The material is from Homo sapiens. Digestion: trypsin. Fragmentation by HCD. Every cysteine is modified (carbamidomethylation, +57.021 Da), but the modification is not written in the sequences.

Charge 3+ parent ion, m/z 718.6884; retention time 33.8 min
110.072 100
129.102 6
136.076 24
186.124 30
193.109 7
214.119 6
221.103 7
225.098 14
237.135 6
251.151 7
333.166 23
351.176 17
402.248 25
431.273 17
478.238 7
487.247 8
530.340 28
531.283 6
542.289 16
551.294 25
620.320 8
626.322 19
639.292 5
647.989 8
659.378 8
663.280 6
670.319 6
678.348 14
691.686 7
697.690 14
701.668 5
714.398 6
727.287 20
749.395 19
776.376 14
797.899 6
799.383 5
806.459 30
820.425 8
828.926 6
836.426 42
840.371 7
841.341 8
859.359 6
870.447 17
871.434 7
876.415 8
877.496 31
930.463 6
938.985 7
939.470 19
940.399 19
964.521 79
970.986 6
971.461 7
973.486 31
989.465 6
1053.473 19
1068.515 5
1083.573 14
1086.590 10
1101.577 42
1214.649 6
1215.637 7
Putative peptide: NVHM(ox)NDNVLHSAFEVGARK (99%)
Mods: oxidation on M4 | Calculated mass: 2153.0436 Da | Cleavages seen: 13 of 18 | Source protein: GDP-L-fucose synthase (GFUS, Q13630) | Species: Homo sapiens | Observed mass: 2153.043 Da
Fragment annotation:
110.072 100 Imm-H
129.102 6 y1-H2O+
136.076 24 ?
186.124 30 a2+
193.109 7 ?
214.119 6 b2+
221.103 7 ?
225.098 14 internal HS
237.135 6 internal VH
251.151 7 internal LH
333.166 23 b3-H2O+
351.176 17 b3+
402.248 25 ?
431.273 17 y4+
478.238 7 ?
487.247 8 ?
530.340 28 y5+
531.283 6 ?
542.289 16 y10-H2O++
551.294 25 y10++
620.320 8 ?
626.322 19 ?
639.292 5 b11++
647.989 8 ?
659.378 8 y6+
663.280 6 b6-CH4SO+
670.319 6 ?
678.348 14 ?
691.686 7 ?
697.690 14 ?
701.668 5 ?
714.398 6 y13++
727.287 20 b6+
749.395 19 ?
776.376 14 ?
797.899 6 ?
799.383 5 ?
806.459 30 y7+
820.425 8 y15-NH3++
828.926 6 y15++
836.426 42 ?
840.371 7 ?
841.341 8 b7+
859.359 6 ?
870.447 17 ?
871.434 7 ?
876.415 8 ?
877.496 31 y8+
930.463 6 ?
938.985 7 ?
939.470 19 ?
940.399 19 b8+
964.521 79 y9+
970.986 6 y17++
971.461 7 ?
973.486 31 ?
989.465 6 ?
1053.473 19 b9+
1068.515 5 ?
1083.573 14 y10-H2O+
1086.590 10 ?
1101.577 42 y10+
1214.649 6 y11+
1215.637 7 ?